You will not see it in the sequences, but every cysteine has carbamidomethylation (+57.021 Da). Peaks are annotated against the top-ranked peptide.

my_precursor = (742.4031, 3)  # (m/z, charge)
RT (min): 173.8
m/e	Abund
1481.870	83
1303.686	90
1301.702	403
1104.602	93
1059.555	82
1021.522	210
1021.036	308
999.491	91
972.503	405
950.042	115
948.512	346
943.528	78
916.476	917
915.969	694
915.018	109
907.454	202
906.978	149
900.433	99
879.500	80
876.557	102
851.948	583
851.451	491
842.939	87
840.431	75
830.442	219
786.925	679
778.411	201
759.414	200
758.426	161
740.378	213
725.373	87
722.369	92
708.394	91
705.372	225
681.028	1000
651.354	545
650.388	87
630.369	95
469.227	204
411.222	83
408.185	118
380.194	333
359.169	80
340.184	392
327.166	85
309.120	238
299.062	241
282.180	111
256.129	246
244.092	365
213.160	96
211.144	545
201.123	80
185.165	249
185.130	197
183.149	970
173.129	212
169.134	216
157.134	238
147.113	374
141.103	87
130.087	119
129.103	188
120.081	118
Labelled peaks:
681.03 y18^3+
916.48 y16^2+ iso1
915.97 y16^2+
786.93 y14^2+
851.95 y15^2+ iso1
651.35 y11^2+
851.45 y15^2+
972.50 y17^2+
1301.70 y11
147.11 y1
1021.04 y18^2+
157.13 a2
830.44 y7
469.23 int PLEE
907.45 y16-17^2+
778.41 y14-17^2+
759.41 y6
185.13 b2
129.10 y1-18
758.43 y13^2+
906.98 y16-18^2+
130.09 y1-17
120.08 Imm-F
282.18 b3
630.37 y5
842.94 y15-17^2+
411.22 int APLE
359.17 int PFN
943.53 y8
Call: IAPLEEGTLPFNLAEAQRQK (99%)
Chemical formula: C99H161N27O31; Monoisotopic mass: 2224.1852 Da; Precursor error: +1.0 ppm; Matched intensity: 57%; Cleavages seen: 12 of 19; Species: Homo sapiens; Precursor neutral mass: 2224.187 Da; Order taken from the database: I1-A2, T8-L9, P10-N12, A16-Q19

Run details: Sample organism: Homo sapiens. Sample conditions: method: Q Exactive, LC-MS/MS. Digestion: trypsin. Fragmented using HCD.